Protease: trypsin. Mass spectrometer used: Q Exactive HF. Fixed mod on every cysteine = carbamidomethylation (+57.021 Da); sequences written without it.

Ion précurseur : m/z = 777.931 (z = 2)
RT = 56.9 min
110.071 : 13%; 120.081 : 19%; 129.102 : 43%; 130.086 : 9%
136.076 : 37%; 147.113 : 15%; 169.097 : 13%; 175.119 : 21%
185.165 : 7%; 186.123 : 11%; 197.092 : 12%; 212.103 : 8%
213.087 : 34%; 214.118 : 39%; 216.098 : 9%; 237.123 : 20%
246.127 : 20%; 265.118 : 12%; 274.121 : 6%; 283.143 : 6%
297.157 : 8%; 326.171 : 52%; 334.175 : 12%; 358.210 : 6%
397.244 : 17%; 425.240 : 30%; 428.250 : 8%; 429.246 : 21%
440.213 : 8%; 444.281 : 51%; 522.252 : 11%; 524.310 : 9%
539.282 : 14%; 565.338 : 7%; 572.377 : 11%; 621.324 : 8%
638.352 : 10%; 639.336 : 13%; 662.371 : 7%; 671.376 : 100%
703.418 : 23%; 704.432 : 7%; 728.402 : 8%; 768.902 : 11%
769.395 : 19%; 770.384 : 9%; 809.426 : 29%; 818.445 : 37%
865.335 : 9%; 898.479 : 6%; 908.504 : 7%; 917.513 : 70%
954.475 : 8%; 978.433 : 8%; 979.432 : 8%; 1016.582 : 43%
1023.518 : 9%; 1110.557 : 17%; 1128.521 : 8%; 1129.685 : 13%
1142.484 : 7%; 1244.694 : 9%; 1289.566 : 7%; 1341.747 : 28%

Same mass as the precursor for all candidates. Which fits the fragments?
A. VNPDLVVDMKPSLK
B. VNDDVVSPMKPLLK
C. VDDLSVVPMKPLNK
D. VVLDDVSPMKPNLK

Candidate A, VNPDLVVDMKPSLK. A count of matched b and y ions gives 15 for A, 5 for B, 2 for C and 2 for D.

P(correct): 99%
Assignments:
- 129.102: y1-18
- 130.086: y1-17
- 147.113: y1
- 186.123: a2
- 197.092: b2-17
- 212.103: internal-NP
- 213.087: internal-PD
- 214.118: b2
- 326.171: internal-PDL
- 425.240: internal-PDLV
- 440.213: internal-NPDL
- 444.281: y4
- 522.252: b5-17
- 524.310: internal-PDLVV
- 539.282: b5
- 565.338: y10^2
- 572.377: y5
- 621.324: b6-17
- 638.352: b6
- 639.336: b12-18^2
- 662.371: y12-18^2
- 671.376: y12^2
- 703.418: y6
- 728.402: y13^2
- 818.445: y7
- 917.513: y8
- 1016.582: y9
- 1244.694: y11
- 1341.747: y12